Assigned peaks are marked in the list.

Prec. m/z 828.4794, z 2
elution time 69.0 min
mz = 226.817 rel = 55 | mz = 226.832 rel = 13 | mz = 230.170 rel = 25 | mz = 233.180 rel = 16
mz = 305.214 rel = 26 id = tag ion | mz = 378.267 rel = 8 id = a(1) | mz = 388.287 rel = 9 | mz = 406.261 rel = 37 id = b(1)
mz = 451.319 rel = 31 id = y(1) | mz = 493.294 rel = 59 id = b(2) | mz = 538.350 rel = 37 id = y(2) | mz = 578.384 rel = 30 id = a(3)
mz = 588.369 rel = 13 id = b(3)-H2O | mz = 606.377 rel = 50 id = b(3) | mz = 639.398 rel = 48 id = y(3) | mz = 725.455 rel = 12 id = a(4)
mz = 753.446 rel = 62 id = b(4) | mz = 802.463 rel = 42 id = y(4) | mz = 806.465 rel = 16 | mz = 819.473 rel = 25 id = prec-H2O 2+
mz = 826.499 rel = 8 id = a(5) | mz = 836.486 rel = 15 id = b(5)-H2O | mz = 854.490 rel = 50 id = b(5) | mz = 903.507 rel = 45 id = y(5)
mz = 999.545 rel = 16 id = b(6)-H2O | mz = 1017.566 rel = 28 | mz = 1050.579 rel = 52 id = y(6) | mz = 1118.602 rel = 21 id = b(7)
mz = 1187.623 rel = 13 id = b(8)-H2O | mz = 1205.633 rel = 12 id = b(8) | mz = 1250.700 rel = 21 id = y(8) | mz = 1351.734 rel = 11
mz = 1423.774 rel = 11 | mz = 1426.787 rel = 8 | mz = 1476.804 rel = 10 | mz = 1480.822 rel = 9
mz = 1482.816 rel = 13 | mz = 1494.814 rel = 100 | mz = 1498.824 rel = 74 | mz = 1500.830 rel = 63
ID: (tmtpro)-TSIFTYTSK(tmtpro)
Assignment confidence: very strong
Also possible: none close
PTMs: a TMTpro tag on the N-terminus and a TMTpro tag on K9 | Monoisotopic mass: 1654.9427 Da | Precursor error: +0.9 ppm | Bond coverage: 8 of 8 | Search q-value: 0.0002 | Organism: Bdellovibrio bacteriovorus | Observed mass: 1654.944 Da | Stretches of unproven order: none

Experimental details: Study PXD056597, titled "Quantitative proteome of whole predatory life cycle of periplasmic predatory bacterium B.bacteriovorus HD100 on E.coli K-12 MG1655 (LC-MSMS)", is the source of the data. The biological source of the sample is Bdellovibrio bacteriovorus HD100. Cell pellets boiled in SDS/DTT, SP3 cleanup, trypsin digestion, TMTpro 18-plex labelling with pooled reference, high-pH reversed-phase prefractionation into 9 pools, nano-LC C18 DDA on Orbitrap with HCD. Sample details: strain: HD100 and K-12 MG1655; material: cell pellet; genotype: wild type; medium: Ca/HEPES buffer. Digested with trypsin. Run on Orbitrap Fusion Lumos.